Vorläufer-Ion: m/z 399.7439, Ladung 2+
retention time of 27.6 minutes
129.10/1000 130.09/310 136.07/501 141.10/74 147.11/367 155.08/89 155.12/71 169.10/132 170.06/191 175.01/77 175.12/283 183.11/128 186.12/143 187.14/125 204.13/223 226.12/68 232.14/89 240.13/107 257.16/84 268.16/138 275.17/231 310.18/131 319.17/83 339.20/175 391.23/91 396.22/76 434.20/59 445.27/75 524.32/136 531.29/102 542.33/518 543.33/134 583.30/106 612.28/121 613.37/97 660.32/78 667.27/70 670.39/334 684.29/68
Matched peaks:
- 129.10: y1-H2O
- 130.09: y1-NH3
- 147.11: y1
- 155.08: int. PG
- 169.10: b2-NH3
- 186.12: b2
- 204.13: y2
- 226.12: int. GAP
- 240.13: b3-NH3
- 257.16: b3
- 268.16: int. PGL
- 275.17: y3
- 339.20: int. APGL
- 391.23: precursor-NH3++
- 445.27: y5
- 524.32: b6
- 542.33: y6
- 613.37: y7
- 670.39: y8
Best hit: KGAPGLAGK (0.99)
Modifications: none; Calculated monoisotopic mass: 797.4759 Da; Precursor mass error: -3.4 ppm; Share of listed intensity explained: 63%; Protein match: Collagen alpha-2(VI) chain (Col6a2, A6JKC0); Location: 326-334; Protein's organism: Rattus norvegicus; Precursor neutral mass: 797.473 Da; Stretches of unproven order: G5-L6

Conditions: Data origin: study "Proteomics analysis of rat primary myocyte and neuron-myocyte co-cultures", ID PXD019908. The analysed material came from Rattus norvegicus. Proteins were proteolysed with trypsin. Measurements were performed with Q Exactive as the instrument.